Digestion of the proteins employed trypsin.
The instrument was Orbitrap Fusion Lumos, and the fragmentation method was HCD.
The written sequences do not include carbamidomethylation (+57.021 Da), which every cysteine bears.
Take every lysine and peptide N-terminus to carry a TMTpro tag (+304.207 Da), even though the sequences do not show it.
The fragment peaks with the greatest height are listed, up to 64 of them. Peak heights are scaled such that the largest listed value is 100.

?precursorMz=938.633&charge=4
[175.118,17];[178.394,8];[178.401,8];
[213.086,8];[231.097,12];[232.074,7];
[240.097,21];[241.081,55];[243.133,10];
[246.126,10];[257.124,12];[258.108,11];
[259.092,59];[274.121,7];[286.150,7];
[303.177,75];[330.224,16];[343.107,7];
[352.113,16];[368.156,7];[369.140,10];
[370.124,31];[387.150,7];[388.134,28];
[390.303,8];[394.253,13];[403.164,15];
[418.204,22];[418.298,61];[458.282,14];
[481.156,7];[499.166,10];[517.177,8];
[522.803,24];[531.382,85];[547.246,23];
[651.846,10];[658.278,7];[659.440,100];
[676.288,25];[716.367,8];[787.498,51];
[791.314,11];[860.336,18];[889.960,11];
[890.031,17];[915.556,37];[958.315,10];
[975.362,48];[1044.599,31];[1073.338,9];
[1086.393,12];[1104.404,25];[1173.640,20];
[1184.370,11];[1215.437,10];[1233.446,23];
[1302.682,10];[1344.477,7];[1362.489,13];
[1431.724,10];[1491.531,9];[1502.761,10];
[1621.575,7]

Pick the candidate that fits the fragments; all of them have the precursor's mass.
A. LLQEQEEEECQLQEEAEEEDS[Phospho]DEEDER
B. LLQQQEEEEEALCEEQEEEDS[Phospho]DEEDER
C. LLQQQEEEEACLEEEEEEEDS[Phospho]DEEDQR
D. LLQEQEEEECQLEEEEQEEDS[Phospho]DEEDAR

LLQQQEEEEACLEEEEEEEDS[Phospho]DEEDQR, option C. Number of matched b and y ions: 4 for A, 10 for B, 18 for C and 4 for D.

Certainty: firm, 99%
Annotated peaks:
175.118  y1
303.177  y2
418.204  y3
547.246  y4
676.288  y5
791.314  y6
958.315  y7
1073.338  y8
418.298  b1
531.382  b2
659.440  b3
787.498  b4
915.556  b5
1044.599  b6
1173.640  b7
1302.682  b8
1431.724  b9
1502.761  b10
286.150  y2-NH3
658.278  y5-H2O
860.336  y7-H3PO4
975.362  y8-H3PO4
1104.404  y9-H3PO4
1184.370  y9-H2O
1233.446  y10-H3PO4
1362.489  y11-H3PO4
1491.531  y12-H3PO4
390.303  a1
231.097  EE-CO internal
232.074  AC internal
240.097  QE-H2O internal
241.081  EE-H2O internal
243.133  LE internal
246.126  CL-CO internal
257.124  QQ internal
258.108  QE internal
259.092  EE internal
274.121  CL internal
369.140  QEE-H2O internal
370.124  EEE-H2O internal
387.150  QEE internal
388.134  EEE internal
403.164  CLE internal
517.177  EEEE internal